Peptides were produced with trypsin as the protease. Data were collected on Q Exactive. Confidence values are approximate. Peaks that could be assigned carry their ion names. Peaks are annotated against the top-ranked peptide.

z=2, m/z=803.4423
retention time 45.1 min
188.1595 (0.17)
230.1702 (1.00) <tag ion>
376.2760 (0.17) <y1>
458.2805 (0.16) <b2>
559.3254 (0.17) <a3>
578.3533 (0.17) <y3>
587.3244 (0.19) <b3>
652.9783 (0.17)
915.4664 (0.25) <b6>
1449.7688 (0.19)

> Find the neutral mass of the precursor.
It comes to 1604.870 Da, via (m/z − 1.00728) × 2.

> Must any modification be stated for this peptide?
Yes. To report: a TMT 6/10/11-plex tag on the N-terminus and a TMT 6/10/11-plex tag on K10.

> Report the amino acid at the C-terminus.
Lysine (K)

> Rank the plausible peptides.
[TMT6plex]-LDEAEQIAMK[TMT6plex]
Estimated probability: 99%

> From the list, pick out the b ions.
b2, b3 and b6.